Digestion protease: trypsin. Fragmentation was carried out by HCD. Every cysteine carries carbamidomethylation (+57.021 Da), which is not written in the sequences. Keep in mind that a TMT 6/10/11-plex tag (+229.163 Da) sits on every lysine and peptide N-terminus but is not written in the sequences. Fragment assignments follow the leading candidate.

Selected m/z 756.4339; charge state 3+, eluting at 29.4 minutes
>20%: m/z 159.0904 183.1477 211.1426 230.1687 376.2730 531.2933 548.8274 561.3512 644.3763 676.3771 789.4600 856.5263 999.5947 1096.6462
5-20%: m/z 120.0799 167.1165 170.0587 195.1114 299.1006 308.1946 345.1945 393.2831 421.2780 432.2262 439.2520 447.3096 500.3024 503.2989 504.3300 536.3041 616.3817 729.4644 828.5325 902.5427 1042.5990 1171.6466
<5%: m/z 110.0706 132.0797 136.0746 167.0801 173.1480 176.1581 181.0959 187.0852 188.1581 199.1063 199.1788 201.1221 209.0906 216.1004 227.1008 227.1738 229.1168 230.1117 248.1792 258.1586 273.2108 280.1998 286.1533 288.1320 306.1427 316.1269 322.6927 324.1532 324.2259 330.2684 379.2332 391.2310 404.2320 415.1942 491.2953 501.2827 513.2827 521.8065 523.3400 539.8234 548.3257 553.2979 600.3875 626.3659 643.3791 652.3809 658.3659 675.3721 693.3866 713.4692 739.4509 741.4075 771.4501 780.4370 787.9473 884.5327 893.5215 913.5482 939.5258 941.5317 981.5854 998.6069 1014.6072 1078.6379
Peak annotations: immonium W at 159.09; int. PP-CO at 167.12; int. PI-CO at 183.15; int. PP at 195.11; int. EP-CO at 199.11; int. LL-CO at 199.18; int. ID-CO at 201.12; int. EP-H2O at 209.09; int. PI at 211.14; int. EP at 227.10; int. LL at 227.17; int. ID at 229.12; tag ion at 230.17; int. VW-CO at 258.16; int. VW at 286.15; int. WE-CO at 288.13; int. EPP-H2O at 306.14; int. PPI at 308.19; int. WE at 316.13; int. EPP at 324.15; int. PII at 324.23; b1+ at 345.19; y1+ at 376.27; a2+ at 404.23; int. VWE at 415.19; int. PPII at 421.28; b2+ at 432.23; int. PIID at 439.25; y2+ at 447.31; y8-H2O++ at 491.30; y8++ at 500.30; a3+ at 503.30; y3+ at 504.33; b3-H2O+ at 513.28; b3+ at 531.29; int. PPIID at 536.30; y9-H2O++ at 539.82; y9++ at 548.83; y4+ at 561.35; a4+ at 616.38; b4-H2O+ at 626.37; b4+ at 644.38; y5-H2O+ at 658.37; y5+ at 676.38; b5-H2O+ at 739.45; y6-H2O+ at 771.45; y6+ at 789.46; a6+ at 828.53; b6+ at 856.53; y7-H2O+ at 884.53; y7+ at 902.54; y8-H2O+ at 981.59; y8+ at 999.59; a7+ at 1014.61; b7+ at 1042.60; y9-H2O+ at 1078.64; y9+ at 1096.65; b8+ at 1171.65
ID: DSVLLVWEPPIIDGGAK (prob. 0.99)
PTMs: only the fixed ones; Chemical formula: C100[13C]8H173N21[15N]2O29; Precursor error: -7.9 ppm; Explained intensity: 89%; Bonds covered: 15 of 16; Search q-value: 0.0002